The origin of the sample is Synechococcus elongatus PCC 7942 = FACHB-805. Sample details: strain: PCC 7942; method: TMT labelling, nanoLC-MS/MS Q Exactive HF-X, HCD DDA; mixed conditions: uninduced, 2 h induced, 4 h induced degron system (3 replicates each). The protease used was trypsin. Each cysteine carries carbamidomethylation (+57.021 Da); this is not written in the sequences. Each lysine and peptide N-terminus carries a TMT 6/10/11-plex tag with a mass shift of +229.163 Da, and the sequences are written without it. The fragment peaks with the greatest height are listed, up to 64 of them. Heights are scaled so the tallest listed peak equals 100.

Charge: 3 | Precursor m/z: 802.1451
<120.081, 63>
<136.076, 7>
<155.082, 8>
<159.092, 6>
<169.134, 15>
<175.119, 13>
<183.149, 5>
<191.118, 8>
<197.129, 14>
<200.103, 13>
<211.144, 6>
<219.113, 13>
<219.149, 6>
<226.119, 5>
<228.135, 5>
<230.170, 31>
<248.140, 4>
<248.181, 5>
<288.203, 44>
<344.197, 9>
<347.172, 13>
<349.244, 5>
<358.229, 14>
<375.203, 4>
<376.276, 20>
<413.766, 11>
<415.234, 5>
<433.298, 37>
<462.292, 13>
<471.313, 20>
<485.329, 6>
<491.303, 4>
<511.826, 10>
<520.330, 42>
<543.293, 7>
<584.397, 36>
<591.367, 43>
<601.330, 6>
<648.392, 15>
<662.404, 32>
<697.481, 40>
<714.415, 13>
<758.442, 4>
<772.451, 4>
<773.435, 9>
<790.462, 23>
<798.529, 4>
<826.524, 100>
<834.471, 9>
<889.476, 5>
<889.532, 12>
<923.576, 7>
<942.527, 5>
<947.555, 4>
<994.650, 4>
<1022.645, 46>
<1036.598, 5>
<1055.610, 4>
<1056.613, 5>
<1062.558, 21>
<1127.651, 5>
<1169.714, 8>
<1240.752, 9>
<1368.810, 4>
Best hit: QILIEPVFAQFVQAASGK [90%]
Modifications: only the fixed ones
Precursor mass error: +8.4 ppm
Backbone bonds with an ion: 17 of 17
Protein's organism: Synechococcus elongatus
Measured neutral mass: 2403.413 Da
Order not fixed by the main ion series: none
Labelled peaks:
<120.081, 63> (immonium F)
<136.076, 7> (unknown)
<155.082, 8> (unknown)
<159.092, 6> (unknown)
<169.134, 15> (internal PV-CO)
<175.119, 13> (unknown)
<183.149, 5> (unknown)
<191.118, 8> (internal FA-CO)
<197.129, 14> (internal PV)
<200.103, 13> (internal AQ)
<211.144, 6> (unknown)
<219.113, 13> (internal FA)
<219.149, 6> (unknown)
<226.119, 5> (unknown)
<228.135, 5> (internal VQ)
<230.170, 31> (whole tag)
<248.140, 4> (unknown)
<248.181, 5> (unknown)
<288.203, 44> (unknown)
<344.197, 9> (internal PVF)
<347.172, 13> (internal FAQ)
<349.244, 5> (unknown)
<358.229, 14> (b1)
<375.203, 4> (internal QFV)
<376.276, 20> (y1)
<413.766, 11> (unknown)
<415.234, 5> (internal PVFA)
<433.298, 37> (y2)
<462.292, 13> (unknown)
<471.313, 20> (b2)
<485.329, 6> (unknown)
<491.303, 4> (unknown)
<511.826, 10> (unknown)
<520.330, 42> (y3)
<543.293, 7> (internal PVFAQ)
<584.397, 36> (b3)
<591.367, 43> (y4)
<601.330, 6> (unknown)
<648.392, 15> (unknown)
<662.404, 32> (y5)
<697.481, 40> (b4)
<714.415, 13> (unknown)
<758.442, 4> (unknown)
<772.451, 4> (y6-H2O)
<773.435, 9> (y6-NH3)
<790.462, 23> (y6)
<798.529, 4> (a5)
<826.524, 100> (b5)
<834.471, 9> (unknown)
<889.476, 5> (unknown)
<889.532, 12> (y7)
<923.576, 7> (b6)
<942.527, 5> (unknown)
<947.555, 4> (unknown)
<994.650, 4> (a7)
<1022.645, 46> (b7)
<1036.598, 5> (y8)
<1055.610, 4> (unknown)
<1056.613, 5> (unknown)
<1062.558, 21> (unknown)
<1127.651, 5> (unknown)
<1169.714, 8> (b8)
<1240.752, 9> (b9)
<1368.810, 4> (b10)
Probable co-eluting peptide: LAAYWLSPLVPGISQEIYR, 3+, precursor 802.46. Ions: 175.12 (y1) | 485.33 (b3) | 648.39 (b4) | 834.47 (b5) | 947.56 (b6) | 1062.56 (y9)